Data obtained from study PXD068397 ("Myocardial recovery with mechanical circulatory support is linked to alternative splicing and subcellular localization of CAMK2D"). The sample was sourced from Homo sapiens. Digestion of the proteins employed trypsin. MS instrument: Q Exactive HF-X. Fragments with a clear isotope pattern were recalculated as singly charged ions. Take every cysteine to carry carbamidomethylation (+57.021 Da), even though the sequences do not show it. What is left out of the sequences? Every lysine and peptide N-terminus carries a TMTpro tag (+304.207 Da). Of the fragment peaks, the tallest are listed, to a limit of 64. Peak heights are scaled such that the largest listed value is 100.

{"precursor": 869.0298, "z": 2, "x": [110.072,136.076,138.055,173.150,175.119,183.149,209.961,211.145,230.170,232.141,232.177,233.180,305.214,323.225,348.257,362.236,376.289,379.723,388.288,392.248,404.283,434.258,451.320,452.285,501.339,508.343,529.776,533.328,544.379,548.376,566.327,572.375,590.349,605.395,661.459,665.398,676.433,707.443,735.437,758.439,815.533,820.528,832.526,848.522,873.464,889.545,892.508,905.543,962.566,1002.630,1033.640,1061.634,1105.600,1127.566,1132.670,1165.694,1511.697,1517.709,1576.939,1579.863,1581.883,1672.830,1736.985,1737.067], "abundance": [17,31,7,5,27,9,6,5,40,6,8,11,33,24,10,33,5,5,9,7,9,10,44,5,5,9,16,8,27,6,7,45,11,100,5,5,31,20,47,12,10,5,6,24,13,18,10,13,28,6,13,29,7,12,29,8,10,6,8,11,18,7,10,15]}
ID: GPIYLGGVAPGK [99%]
Elemental formula: C69[13C]14H135N15[15N]4O20
Theoretical neutral mass: 1736.0482 Da
Error: -1.8 ppm
Share of listed intensity explained: 61%
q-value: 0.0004
Protein's organism: Homo sapiens
Precursor neutral mass: 1736.045 Da
Stretches of unproven order: P2-I3
Assigned peaks: 451.32 y_1, 508.34 y_2, 605.40 y_3, 676.43 y_4, 832.53 y_6, 889.55 y_7, 1002.63 y_8, 1165.69 y_9, 362.24 b_1, 572.38 b_3, 735.44 b_4, 848.52 b_5, 905.54 b_6, 962.57 b_7, 1061.63 b_8, 1132.67 b_9, 544.38 a_3, 707.44 a_4, 820.53 a_5, 1033.64 a_8, 1737.07 precursor, 183.15 internal PI-28, 211.15 internal PI, 136.08 Y immonium, 305.21 whole tag